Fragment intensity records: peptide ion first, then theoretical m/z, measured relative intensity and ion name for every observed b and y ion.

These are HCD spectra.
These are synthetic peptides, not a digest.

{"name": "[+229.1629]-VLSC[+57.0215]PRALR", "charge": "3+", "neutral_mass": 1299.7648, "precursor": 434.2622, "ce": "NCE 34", "x": [175.119, 288.203, 306.701, 329.239, 359.240, 386.716, 430.232, 442.323, 471.773, 486.774, 507.292, 529.355, 563.834, 612.394, 689.385, 859.457], "intensity": [100, 10, 15, 44, 28, 8, 10, 51, 28, 44, 46, 67, 44, 5, 18, 5], "annotation": ["y(1)", "y(2)", "y(5)++", "b(1)", "y(3)", "y(6)++", "y(7)++", "b(2)", "b(6)++", "y(8)++", "b(7)++", "b(3)", "b(8)++", "y(5)", "b(4)", "y(7)"]}

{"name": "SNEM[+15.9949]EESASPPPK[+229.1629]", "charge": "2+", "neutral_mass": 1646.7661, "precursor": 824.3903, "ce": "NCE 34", "x": [202.082, 331.125, 376.276, 473.328, 478.160, 570.381, 607.203, 667.434, 736.245, 754.466, 823.277, 894.315, 912.535, 981.347, 1041.578], "intensity": [3, 4, 11, 21, 4, 31, 3, 100, 3, 25, 2, 1, 8, 1, 3], "annotation": ["b(2)", "b(3)", "y(1)", "y(2)", "b(4)", "y(3)", "b(5)", "y(4)", "b(6)", "y(5)", "b(7)", "b(8)", "y(7)", "b(9)", "y(8)"]}

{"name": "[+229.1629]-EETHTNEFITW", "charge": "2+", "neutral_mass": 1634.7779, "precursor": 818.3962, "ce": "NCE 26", "x": [205.097, 306.145, 414.208, 471.230, 488.255, 535.751, 589.303, 609.285, 665.827, 716.351, 726.362, 809.383, 827.410, 941.453, 1070.495, 1217.564, 1330.648], "intensity": [3, 10, 2, 6, 2, 55, 2, 100, 41, 18, 6, 8, 5, 2, 6, 7, 7], "annotation": ["y(1)", "y(2)", "b(5)++", "b(6)++", "b(2)", "b(7)++", "b(3)", "b(8)++", "b(9)++", "b(10)++", "b(4)", "y(6)", "b(5)", "b(6)", "b(7)", "b(8)", "b(9)"]}

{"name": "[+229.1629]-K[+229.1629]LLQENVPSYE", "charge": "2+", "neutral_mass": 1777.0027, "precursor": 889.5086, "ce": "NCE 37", "x": [148.060, 311.124, 398.156, 495.209, 535.852, 587.428, 592.874, 642.408, 700.512, 813.596, 941.655, 1070.697, 1184.740, 1283.809], "intensity": [4, 22, 4, 16, 48, 21, 100, 13, 10, 9, 8, 8, 23, 3], "annotation": ["y(1)", "y(2)", "y(3)", "y(4)", "b(5)++", "b(1)", "b(6)++", "b(7)++", "b(2)", "b(3)", "b(4)", "b(5)", "b(6)", "b(7)"]}

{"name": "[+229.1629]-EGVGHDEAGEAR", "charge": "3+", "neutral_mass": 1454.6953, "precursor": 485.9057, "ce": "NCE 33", "x": [175.119, 246.156, 355.195, 359.213, 412.709, 416.234, 432.220, 442.696, 471.207, 477.230, 503.257, 512.748, 515.303, 541.259, 549.252, 572.324, 605.781, 632.300, 641.299, 747.327], "intensity": [19, 42, 44, 5, 93, 9, 26, 21, 5, 49, 44, 21, 21, 16, 7, 100, 23, 51, 5, 72], "annotation": ["y(1)", "y(2)", "b(5)++", "b(1)", "b(6)++", "b(2)", "y(4)", "y(8)++", "y(9)++", "b(7)++", "y(5)", "b(8)++", "b(3)", "b(9)++", "y(11)++", "b(4)", "b(10)++", "y(6)", "b(11)++", "y(7)"]}

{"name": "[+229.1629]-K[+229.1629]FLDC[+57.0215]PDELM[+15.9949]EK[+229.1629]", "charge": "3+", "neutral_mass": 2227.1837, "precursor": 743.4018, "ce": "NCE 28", "x": [294.218, 326.681, 367.752, 376.276, 424.294, 481.807, 505.318, 553.784, 561.823, 587.428, 610.349, 652.354, 667.863, 732.384, 765.438, 788.926, 847.581, 862.444, 894.480, 926.965, 962.608, 1009.507, 1106.560, 1122.638, 1266.591, 1334.718, 1463.760, 1576.844], "intensity": [6, 1, 9, 24, 10, 100, 20, 2, 23, 7, 3, 8, 55, 39, 5, 11, 3, 1, 4, 1, 19, 2, 4, 8, 3, 6, 3, 2], "annotation": ["b(1)++", "y(3)++", "b(2)++", "y(1)", "b(3)++", "b(4)++", "y(2)", "y(7)++", "b(5)++", "b(1)", "b(6)++", "y(3)", "b(7)++", "b(8)++", "y(4)", "b(9)++", "b(3)", "b(10)++", "y(5)", "b(11)++", "b(4)", "y(6)", "y(7)", "b(5)", "y(8)", "b(7)", "b(8)", "b(9)"]}